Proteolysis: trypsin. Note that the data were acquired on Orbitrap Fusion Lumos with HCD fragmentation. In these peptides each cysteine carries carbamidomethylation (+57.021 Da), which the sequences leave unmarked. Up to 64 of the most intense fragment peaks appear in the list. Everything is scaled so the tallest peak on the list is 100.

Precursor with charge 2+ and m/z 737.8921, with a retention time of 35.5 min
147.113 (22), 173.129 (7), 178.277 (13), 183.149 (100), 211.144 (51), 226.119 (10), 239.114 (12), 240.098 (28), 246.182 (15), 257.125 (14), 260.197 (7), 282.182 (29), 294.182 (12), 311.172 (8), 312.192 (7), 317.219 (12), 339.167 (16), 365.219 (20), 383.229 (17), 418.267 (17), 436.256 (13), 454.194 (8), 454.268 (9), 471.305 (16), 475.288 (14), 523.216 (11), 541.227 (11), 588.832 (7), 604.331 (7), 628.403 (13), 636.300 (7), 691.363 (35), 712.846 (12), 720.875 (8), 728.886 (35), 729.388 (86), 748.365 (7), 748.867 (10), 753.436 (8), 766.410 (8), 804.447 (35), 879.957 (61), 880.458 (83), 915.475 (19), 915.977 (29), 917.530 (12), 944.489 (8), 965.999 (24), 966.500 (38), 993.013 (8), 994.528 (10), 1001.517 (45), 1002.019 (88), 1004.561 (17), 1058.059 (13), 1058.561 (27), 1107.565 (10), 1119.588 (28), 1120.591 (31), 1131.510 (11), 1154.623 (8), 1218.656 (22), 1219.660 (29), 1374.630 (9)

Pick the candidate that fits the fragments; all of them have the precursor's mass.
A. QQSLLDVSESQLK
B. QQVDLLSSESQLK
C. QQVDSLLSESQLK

Candidate C: QQVDSLLSESQLK.

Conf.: near certain
Annotated peaks:
y1 147.113
y2 260.197
y4 475.288
y5 604.331
y6 691.363
y7 804.447
y8 917.530
y9 1004.561
y10 1119.588
y11 1218.656
b2 257.125
b2-H2O 239.114
b2-NH3 240.098
b3-NH3 339.167
b4-NH3 454.194
b5-NH3 541.227
b7-H2O 766.410
p-H2O 2+ 728.886
y10 iso1 1120.591
y11 iso1 1219.660